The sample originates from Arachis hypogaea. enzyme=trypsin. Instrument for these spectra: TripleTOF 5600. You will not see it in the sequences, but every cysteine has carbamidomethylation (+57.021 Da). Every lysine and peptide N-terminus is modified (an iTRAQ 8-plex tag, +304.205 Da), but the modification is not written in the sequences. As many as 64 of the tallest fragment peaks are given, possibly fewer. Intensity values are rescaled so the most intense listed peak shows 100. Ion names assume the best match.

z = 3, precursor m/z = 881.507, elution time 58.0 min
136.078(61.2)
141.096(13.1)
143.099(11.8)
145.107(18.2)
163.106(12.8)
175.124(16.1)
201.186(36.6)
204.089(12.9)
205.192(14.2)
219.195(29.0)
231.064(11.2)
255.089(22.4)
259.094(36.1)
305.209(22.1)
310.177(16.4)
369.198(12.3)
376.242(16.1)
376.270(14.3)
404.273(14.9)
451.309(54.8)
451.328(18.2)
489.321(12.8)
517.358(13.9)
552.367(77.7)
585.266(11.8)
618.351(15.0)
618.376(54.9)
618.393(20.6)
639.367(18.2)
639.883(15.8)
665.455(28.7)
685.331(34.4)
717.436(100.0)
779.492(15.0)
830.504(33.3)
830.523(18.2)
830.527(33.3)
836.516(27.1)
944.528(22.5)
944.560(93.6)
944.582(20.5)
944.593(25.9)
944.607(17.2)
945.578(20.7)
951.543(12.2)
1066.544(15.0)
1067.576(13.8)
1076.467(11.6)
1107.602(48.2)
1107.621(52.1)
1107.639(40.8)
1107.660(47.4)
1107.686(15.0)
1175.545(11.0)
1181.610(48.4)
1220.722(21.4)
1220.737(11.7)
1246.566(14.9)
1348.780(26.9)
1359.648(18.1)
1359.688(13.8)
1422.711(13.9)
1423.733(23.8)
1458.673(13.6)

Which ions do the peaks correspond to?
552.367: y_2; 665.455: y_3; 779.492: y_4; 836.516: y_5; 951.543: y_6; 1181.610: y_8; 376.242: b_1; 618.376: b_3; 717.436: b_4; 830.527: b_5; 944.582: b_6; 1107.639: b_7; 1220.722: b_8; 1348.780: b_10; 136.078: Imm-Y; 945.578: b_6 iso1

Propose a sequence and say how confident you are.
ALEVLNYLGALDDDGNLTK - 99%